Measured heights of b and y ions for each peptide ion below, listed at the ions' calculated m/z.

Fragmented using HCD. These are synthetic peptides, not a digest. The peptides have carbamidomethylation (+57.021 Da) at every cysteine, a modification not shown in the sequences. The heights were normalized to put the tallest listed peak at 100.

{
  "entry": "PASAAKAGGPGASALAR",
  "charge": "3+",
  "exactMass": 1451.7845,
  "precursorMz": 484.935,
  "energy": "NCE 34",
  "peaks": {"169.097": [69.3, "b2"], "175.119": [36.1, "y1"], "246.156": [6.6, "y2"], "256.129": [17.5, "b3"], "327.166": [8.7, "b4"], "359.240": [11.9, "y3"], "371.714": [36.3, "y8²⁺"], "398.203": [8.2, "b5"], "430.277": [18.2, "y4"], "464.254": [5.5, "y11²⁺"], "517.309": [39.6, "y5"], "528.301": [44.6, "y12²⁺"], "563.820": [33.3, "y13²⁺"], "588.346": [13.5, "y6"], "599.339": [17.0, "y14²⁺"], "642.855": [84.6, "y15²⁺"], "645.368": [41.7, "y7"], "678.373": [68.5, "y16²⁺"], "711.378": [8.0, "b9"], "742.421": [42.4, "y8"], "799.442": [31.2, "y9"], "856.464": [100.0, "y10"], "927.501": [98.6, "y11"], "1055.596": [13.9, "y12"]}
}

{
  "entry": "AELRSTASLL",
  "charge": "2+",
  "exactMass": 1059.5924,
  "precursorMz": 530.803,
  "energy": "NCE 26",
  "peaks": {"132.102": [37.0, "y1"], "201.087": [7.5, "b2"], "245.186": [23.7, "y2"], "314.171": [0.7, "b3"], "329.680": [0.5, "b6²⁺"], "332.218": [4.4, "y3"], "365.198": [1.8, "b7²⁺"], "408.714": [13.6, "b8²⁺"], "465.256": [7.7, "b9²⁺"], "470.272": [3.0, "b4"], "495.285": [0.2, "y9²⁺"], "504.303": [0.2, "y5"], "557.304": [1.5, "b5"], "591.335": [0.3, "y6"], "658.352": [5.4, "b6"], "729.389": [23.7, "b7"], "747.436": [3.1, "y7"], "816.421": [100.0, "b8"], "860.520": [8.3, "y8"], "929.505": [77.2, "b9"], "989.563": [0.4, "y9"]}
}

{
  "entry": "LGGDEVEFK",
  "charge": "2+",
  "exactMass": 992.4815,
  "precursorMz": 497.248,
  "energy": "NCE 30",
  "peaks": {"147.113": [8.9, "y1"], "171.113": [25.4, "b2"], "228.134": [5.0, "b3"], "294.181": [17.9, "y2"], "343.161": [3.0, "b4"], "383.685": [0.4, "y6²⁺"], "412.195": [0.8, "y7²⁺"], "423.224": [9.7, "y3"], "472.204": [0.9, "b5"], "522.292": [8.2, "y4"], "571.272": [0.8, "b6"], "651.335": [9.2, "y5"], "700.315": [0.6, "b7"], "766.362": [5.6, "y6"], "823.383": [36.7, "y7"], "880.405": [100.0, "y8"]}
}

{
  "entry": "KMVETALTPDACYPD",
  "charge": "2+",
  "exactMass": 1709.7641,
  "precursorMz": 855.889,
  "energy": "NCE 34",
  "peaks": {"134.045": [0.4, "y1"], "231.098": [100.0, "y2"], "260.143": [0.7, "b2"], "359.211": [2.1, "b3"], "394.161": [10.5, "y3"], "437.739": [1.1, "b8²⁺"], "554.192": [0.5, "y4"], "589.301": [2.5, "b5"], "660.339": [4.5, "b6"], "773.423": [9.4, "b7"], "837.308": [2.3, "y7"], "874.470": [18.6, "b8"], "938.356": [0.7, "y8"], "1086.550": [1.3, "b10"], "1157.587": [2.6, "b11"], "1317.618": [2.5, "b12"], "1480.681": [1.0, "b13"]}
}

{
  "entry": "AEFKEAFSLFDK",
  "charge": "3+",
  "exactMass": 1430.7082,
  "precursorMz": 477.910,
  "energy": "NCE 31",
  "peaks": {"147.113": [41.5, "y1"], "201.087": [4.8, "b2"], "261.650": [4.6, "y4²⁺"], "262.140": [43.1, "y2"], "378.700": [5.0, "y6²⁺"], "409.208": [99.2, "y3"], "476.250": [14.5, "b4"], "478.740": [12.7, "y8²⁺"], "522.292": [42.3, "y4"], "542.787": [11.5, "y9²⁺"], "605.293": [4.6, "b5"], "609.324": [100.0, "y5"], "616.322": [6.1, "y10²⁺"], "676.330": [8.9, "b6"], "756.393": [26.2, "y6"], "827.430": [7.7, "y7"], "956.472": [9.6, "y8"]}
}

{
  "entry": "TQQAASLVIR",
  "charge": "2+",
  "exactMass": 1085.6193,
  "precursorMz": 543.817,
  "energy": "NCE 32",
  "peaks": {"175.119": [29.7, "y1"], "230.114": [72.5, "b2"], "288.203": [7.3, "y2"], "358.172": [17.3, "b3"], "387.271": [8.6, "y3"], "429.209": [6.4, "b4"], "500.355": [6.5, "y4"], "587.388": [23.5, "y5"], "658.425": [38.4, "y6"], "729.462": [61.4, "y7"], "857.520": [100.0, "y8"]}
}

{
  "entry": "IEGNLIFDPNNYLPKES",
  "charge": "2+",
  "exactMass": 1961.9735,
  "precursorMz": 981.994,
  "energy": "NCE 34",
  "peaks": {"106.050": [0.3, "y1"], "235.092": [1.7, "y2"], "243.134": [35.4, "b2"], "300.155": [10.7, "b3"], "363.187": [18.6, "y3"], "414.198": [56.0, "b4"], "460.240": [100.0, "y4"], "527.282": [30.0, "b5"], "531.267": [0.6, "y9²⁺"], "573.324": [18.7, "y5"], "640.366": [4.8, "b6"], "736.388": [3.4, "y6"], "787.435": [1.1, "b7"], "850.430": [2.7, "y7"], "902.462": [2.2, "b8"], "964.473": [1.3, "y8"], "999.515": [0.4, "b9"], "1061.526": [32.2, "y9"], "1176.553": [7.1, "y10"], "1227.600": [0.4, "b11"], "1323.622": [16.3, "y11"], "1390.664": [0.8, "b12"], "1436.706": [6.9, "y12"], "1549.790": [1.6, "y13"], "1720.854": [1.1, "y15"]}
}

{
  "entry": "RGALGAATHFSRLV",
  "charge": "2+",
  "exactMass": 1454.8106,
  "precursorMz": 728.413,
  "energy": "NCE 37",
  "peaks": {"231.170": [13.7, "y2"], "299.177": [100.0, "b7²⁺"], "398.251": [10.0, "b4"], "418.230": [72.5, "b9²⁺"], "455.272": [10.1, "b5"], "474.303": [12.3, "y4"], "491.764": [22.1, "b10²⁺"], "535.281": [29.8, "b11²⁺"], "597.347": [18.0, "b7"], "613.331": [85.1, "b12²⁺"], "621.372": [17.7, "y5"], "669.873": [15.1, "b13²⁺"], "698.394": [83.3, "b8"], "758.431": [18.6, "y6"], "835.453": [43.6, "b9"], "859.478": [11.3, "y7"], "1001.553": [14.7, "y9"], "1058.574": [25.2, "y10"], "1069.554": [11.4, "b11"], "1171.658": [15.1, "y11"], "1242.695": [15.6, "y12"], "1299.717": [24.2, "y13"]}
}

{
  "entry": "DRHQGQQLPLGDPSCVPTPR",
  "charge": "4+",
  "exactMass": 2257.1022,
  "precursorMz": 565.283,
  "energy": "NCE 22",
  "peaks": {"175.119": [0.6, "y1"], "235.640": [21.4, "y4²⁺"], "272.172": [2.5, "y2"], "285.174": [3.6, "y5²⁺"], "354.181": [1.1, "b9³⁺"], "361.670": [0.5, "b6²⁺"], "365.189": [3.2, "y6²⁺"], "373.219": [1.8, "y3"], "391.876": [0.5, "b10³⁺"], "409.194": [0.5, "b3"], "410.883": [0.6, "b11³⁺"], "425.699": [2.8, "b7²⁺"], "449.225": [2.6, "b12³⁺"], "457.232": [16.8, "y8²⁺"], "470.272": [100.0, "y4"], "481.576": [8.4, "b13³⁺"], "482.241": [12.9, "b8²⁺"], "510.587": [7.2, "b14³⁺"], "514.745": [1.0, "y9²⁺"], "530.768": [1.9, "b9²⁺"], "537.253": [1.2, "b4"], "543.256": [1.2, "y10²⁺"], "563.930": [1.3, "b15³⁺"], "569.341": [12.5, "y5"], "587.310": [4.1, "b10²⁺"], "596.953": [0.7, "b16³⁺"], "615.821": [4.6, "b11²⁺"], "648.324": [2.1, "y12²⁺"], "673.334": [60.1, "b12²⁺"], "721.860": [2.1, "b13²⁺"], "729.371": [10.4, "y6"], "765.376": [11.6, "b14²⁺"], "816.403": [2.5, "y7"], "845.392": [23.1, "b15²⁺"], "850.391": [1.2, "b7"], "894.926": [6.3, "b16²⁺"], "913.456": [1.4, "y8"], "963.476": [3.8, "b8"], "1345.661": [1.0, "b12"]}
}

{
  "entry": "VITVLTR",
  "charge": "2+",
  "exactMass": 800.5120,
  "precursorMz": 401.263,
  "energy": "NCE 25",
  "peaks": {"175.119": [2.0, "y1"], "213.160": [16.5, "b2"], "244.663": [0.2, "y4²⁺"], "276.167": [1.9, "y2"], "295.187": [1.0, "y5²⁺"], "314.207": [2.8, "b3"], "351.729": [0.8, "y6²⁺"], "389.251": [10.5, "y3"], "413.276": [0.3, "b4"], "488.319": [9.7, "y4"], "526.360": [0.1, "b5"], "589.367": [100.0, "y5"], "702.451": [6.2, "y6"]}
}

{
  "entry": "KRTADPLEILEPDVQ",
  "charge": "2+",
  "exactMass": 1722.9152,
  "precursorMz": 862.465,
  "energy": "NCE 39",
  "peaks": {"147.076": [41.7, "y1"], "246.145": [25.0, "y2"], "285.203": [3.7, "b2"], "361.172": [2.2, "y3"], "386.251": [1.1, "b3"], "391.730": [6.2, "b7²⁺"], "456.251": [17.2, "b8²⁺"], "457.288": [2.2, "b4"], "458.225": [24.2, "y4"], "512.793": [8.2, "b9²⁺"], "569.335": [1.2, "b10²⁺"], "572.315": [100.0, "b5"], "633.856": [1.3, "b11²⁺"], "669.368": [2.1, "b6"], "782.452": [4.7, "b7"], "798.417": [1.8, "y14²⁺"], "911.495": [31.7, "b8"], "1024.579": [9.0, "b9"], "1137.663": [6.1, "b10"], "1266.705": [14.8, "b11"], "1478.785": [2.5, "b13"]}
}

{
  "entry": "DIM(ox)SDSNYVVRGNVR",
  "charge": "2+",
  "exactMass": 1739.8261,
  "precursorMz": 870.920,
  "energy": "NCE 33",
  "peaks": {"175.119": [22.8, "y1"], "229.118": [11.4, "b2"], "274.187": [3.8, "y2"], "376.154": [3.9, "b3"], "445.252": [14.5, "y4"], "481.780": [4.4, "y8²⁺"], "538.802": [5.4, "y9²⁺"], "582.318": [100.0, "y10²⁺"], "639.831": [7.6, "y11²⁺"], "813.407": [16.6, "y14²⁺"]}
}